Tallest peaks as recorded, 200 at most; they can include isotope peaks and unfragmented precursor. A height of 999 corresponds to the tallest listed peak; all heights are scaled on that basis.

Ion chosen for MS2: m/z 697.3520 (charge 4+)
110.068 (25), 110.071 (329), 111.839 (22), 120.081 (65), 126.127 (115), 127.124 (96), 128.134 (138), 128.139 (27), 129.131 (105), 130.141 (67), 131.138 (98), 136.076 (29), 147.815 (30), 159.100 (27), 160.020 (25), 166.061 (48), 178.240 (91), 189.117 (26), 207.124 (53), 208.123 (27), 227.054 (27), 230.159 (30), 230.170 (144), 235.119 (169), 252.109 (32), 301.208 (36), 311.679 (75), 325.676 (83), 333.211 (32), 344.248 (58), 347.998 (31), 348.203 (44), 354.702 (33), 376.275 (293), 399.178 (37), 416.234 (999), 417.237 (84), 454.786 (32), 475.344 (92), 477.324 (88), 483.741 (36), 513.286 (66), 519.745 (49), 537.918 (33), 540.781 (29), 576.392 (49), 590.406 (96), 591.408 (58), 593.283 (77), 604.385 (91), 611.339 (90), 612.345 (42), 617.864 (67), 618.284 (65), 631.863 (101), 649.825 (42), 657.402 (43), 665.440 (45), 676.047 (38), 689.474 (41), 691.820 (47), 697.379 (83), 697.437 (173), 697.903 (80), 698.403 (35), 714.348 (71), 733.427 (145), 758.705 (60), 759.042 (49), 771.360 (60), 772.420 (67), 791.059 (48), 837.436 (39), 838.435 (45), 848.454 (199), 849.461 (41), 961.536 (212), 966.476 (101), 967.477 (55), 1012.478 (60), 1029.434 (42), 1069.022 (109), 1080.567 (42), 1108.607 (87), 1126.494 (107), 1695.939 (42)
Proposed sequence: [TMT6plex]-ADPHLC[Carbamidomethyl]DFLENHFLDEEVK[TMT6plex] - 0.99
Monoisotopic mass: 2785.3787 Da; Intensity explained: 64%; Bond coverage: 17 of 18; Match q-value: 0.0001; Precursor neutral mass: 2785.379 Da
Peak annotations: immonium H = 110.071, immonium F = 120.081, reporter ion = 126.127, reporter ion = 127.124, reporter ion = 128.134, reporter ion = 128.139, reporter ion = 129.131, reporter ion = 130.141, reporter ion = 131.138, internal PH-CO = 207.124, intact tag = 230.170, internal PH = 235.119, internal NH = 252.109, b1 = 301.208, b4++ = 325.676, internal PHL = 348.203, y1 = 376.275, internal NHF = 399.178, b2 = 416.234, b2 13C = 417.237, y2 = 475.344, b3 = 513.286, b7++ = 519.745, b8++ = 593.283, y3 = 604.385, b9++ = 649.825, b10++ = 714.348, y4 = 733.427, y16+++ = 758.705, y16+++ 13C = 759.042, b11++ = 771.360, y17+++ = 791.059, y5 = 848.454, y5 13C = 849.461, y6 = 961.536, y14++ = 1012.478, y15++ = 1069.022, y7 = 1108.607

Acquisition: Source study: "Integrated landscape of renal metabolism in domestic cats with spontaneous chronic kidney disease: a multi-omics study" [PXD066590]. Sample organism: Felis catus. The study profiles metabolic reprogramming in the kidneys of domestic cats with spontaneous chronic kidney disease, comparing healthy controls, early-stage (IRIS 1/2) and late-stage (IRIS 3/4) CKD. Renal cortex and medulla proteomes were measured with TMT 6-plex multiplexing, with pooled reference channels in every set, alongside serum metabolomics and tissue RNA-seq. Conditions of this sample: material: kidney medulla. Protease used: trypsin. The peptides were measured on Orbitrap Fusion Lumos.